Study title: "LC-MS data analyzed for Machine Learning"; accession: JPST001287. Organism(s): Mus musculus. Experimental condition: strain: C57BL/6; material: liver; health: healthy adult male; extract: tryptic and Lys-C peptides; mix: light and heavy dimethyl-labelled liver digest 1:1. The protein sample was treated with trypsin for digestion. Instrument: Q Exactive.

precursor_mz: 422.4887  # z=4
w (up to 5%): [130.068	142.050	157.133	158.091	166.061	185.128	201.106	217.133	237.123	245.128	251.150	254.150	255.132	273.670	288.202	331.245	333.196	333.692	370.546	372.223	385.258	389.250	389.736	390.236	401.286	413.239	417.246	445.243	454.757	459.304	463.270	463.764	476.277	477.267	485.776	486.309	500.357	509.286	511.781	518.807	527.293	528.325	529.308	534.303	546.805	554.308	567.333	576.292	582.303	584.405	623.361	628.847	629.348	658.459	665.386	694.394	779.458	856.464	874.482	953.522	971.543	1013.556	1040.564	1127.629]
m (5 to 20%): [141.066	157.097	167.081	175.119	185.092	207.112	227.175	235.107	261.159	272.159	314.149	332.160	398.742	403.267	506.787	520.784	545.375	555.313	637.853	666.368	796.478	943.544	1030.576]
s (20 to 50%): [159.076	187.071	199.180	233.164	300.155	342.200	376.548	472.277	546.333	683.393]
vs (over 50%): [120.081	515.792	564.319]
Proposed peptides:
1. DAILFPSFIHSQK[+28.0313]R, 0.60
2. DALLFPSFIHSQK[+28.0313]R, 0.25
The sequence fits with Ile and with Leu.
Precursor neutral mass: 1685.926 Da
Peak labels for the leading candidate:
ion	m/z
y1	175.119
y2	331.245
y3	459.304
y4	546.333
y4²⁺	273.670
y5	683.393
y5²⁺	342.200
y6	796.478
y6²⁺	398.742
y7	943.544
y7²⁺	472.277
y8	1030.576
y8²⁺	515.792
y9	1127.629
y9²⁺	564.319
y9³⁺	376.548
y10²⁺	637.853
y11²⁺	694.394
y11³⁺	463.270
b2	187.071
b3	300.155
b4	413.239
y1-NH3	158.091
y4-H2O	528.325
y4-NH3	529.308
y5-H2O	665.386
y5-NH3	666.368
y5-H2O²⁺	333.196
y6-NH3	779.458
y6-H2O²⁺	389.736
y7-NH3²⁺	463.764
y8-NH3	1013.556
y8-H2O²⁺	506.787
y9-H2O²⁺	555.313
y10-H2O²⁺	628.847
a2	159.076
a3	272.159
internal PS-CO	157.097
internal AI-CO	157.133
internal PS-H2O	167.081
internal PS	185.092
internal AI	185.128
internal IL-CO	199.180
internal SF-CO	207.112
internal FP-CO	217.133
internal IL	227.175
internal LF-CO	233.164
internal SF	235.107
internal FP	245.128
internal IH	251.150
internal LF	261.159
internal FPS-H2O	314.149
internal FPS	332.160
internal SQK[+28.0313]	372.223
internal LFPS	445.243
internal PSFIH	582.303
immonium F	120.081
y10-H2O²⁺ M+1	629.348